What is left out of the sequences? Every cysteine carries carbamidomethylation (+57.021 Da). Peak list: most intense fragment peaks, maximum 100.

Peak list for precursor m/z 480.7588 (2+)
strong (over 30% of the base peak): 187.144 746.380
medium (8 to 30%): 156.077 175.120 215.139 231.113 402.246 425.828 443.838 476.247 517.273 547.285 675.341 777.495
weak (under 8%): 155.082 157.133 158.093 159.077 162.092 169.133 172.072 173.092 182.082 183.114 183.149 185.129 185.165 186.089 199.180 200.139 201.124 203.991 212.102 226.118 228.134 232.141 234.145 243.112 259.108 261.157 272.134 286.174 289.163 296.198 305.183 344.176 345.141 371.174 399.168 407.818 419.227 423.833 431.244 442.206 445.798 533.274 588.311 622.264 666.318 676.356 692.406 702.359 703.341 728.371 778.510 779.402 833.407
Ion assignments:
- 175.120: y1
- 232.141: y2
- 289.163: y3
- 402.246: y4
- 517.273: y5
- 588.311: y6
- 675.341: y7
- 746.380: y8
- 215.139: b2
- 286.174: b3
- 158.093: y1-17
- 272.134: y3-17
- 728.371: y8-18
- 187.144: a2
- 157.133: internal IA-28
- 159.077: internal AS
- 185.129: internal IA
- 228.134: internal LGG
- 345.141: internal ASAD
Candidate: TIASADLGGR
Est. probability: 99%
Mass error: -0.6 ppm
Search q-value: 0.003
Measured neutral mass: 959.503 Da
Specificity: one end was not made by the enzyme

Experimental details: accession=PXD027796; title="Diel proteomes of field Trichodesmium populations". Digestion protease: trypsin. Note that the instrument was Q Exactive HF.